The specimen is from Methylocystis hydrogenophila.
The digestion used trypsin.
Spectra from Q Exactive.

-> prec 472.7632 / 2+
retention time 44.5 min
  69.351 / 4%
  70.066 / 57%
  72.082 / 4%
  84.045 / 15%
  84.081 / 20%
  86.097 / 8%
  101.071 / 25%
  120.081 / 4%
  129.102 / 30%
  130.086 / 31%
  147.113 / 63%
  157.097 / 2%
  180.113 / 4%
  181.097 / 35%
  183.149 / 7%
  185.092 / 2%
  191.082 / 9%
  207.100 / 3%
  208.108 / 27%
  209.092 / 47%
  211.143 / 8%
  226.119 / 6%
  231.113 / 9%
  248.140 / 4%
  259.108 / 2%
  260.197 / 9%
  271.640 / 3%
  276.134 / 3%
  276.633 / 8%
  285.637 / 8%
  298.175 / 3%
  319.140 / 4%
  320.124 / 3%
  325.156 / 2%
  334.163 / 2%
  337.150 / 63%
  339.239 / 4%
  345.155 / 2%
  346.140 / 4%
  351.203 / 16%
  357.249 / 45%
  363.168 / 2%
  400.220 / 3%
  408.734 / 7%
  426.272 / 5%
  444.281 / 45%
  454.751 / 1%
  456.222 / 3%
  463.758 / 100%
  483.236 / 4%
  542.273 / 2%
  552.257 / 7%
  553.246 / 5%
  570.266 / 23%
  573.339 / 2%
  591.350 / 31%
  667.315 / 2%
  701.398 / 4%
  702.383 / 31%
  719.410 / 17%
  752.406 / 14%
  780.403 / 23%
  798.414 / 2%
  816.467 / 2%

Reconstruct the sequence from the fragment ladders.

In neutral form, the 2+ precursor at m/z 472.7632 has a mass of 943.512 Da.

y ladder (C-terminus first), start = water + proton (19.018):
y1 147.113: +128.095 = K
y2 260.197: +113.084 = L/I
y3 357.249: +97.052 = P
y4 444.281: +87.032 = S
y5 591.350: +147.069 = F
y6 719.410: +128.060 = Q
y7 816.467: +97.057 = P
Subtracting the last y ion from MH+: 128.05 = Q

The b-ion series, read from the N-terminus, with a start of 1.007 (one proton):
b2 226.119: +225.112 = a gap, perhaps P + Q
b ion 798.414: +572.295 = unidentified residues
From the end of the b ladder to the whole peptide (MH+, less water): 128.09 = K

The matched peptide is QPQFSPLK, calculated mass 943.513 Da. Telling L from I takes more than these masses.

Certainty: near certain, 99%
Fragment annotation: 463.758: parent-H2O++ | 147.113: y1 | 337.150: b3-NH3 | 70.066: P immonium | 209.092: b2-NH3 | 357.249: y3 | 444.281: y4 | 130.086: y1-NH3 | 591.350: y5 | 702.383: y6-NH3 | 129.102: y1-H2O | 208.108: b2-H2O | 101.071: a1 | 780.403: b7-H2O | 570.266: b5-H2O | 84.081: K-NH3 immonium | 719.410: y6 | 351.203: y6-H2O++ | 84.045: Q-NH3 immonium | 260.197: y2 | 86.097: L/I immonium | 211.143: int. PL | 183.149: int. PL-CO | 408.734: y7++ | 226.119: b2 | 426.272: y4-H2O | 483.236: b4-H2O | 701.398: y6-H2O | 339.239: y3-H2O | 248.140: int. QF-CO | 120.081: F immonium | 276.134: int. QF | 298.175: int. SPL | 400.220: y7-NH3++ | 185.092: int. SP | 345.155: int. QFS-H2O | 573.339: y5-H2O | 816.467: y7 | 157.097: int. SP-CO | 363.168: int. QFS | 667.315: b6-H2O | 798.414: b7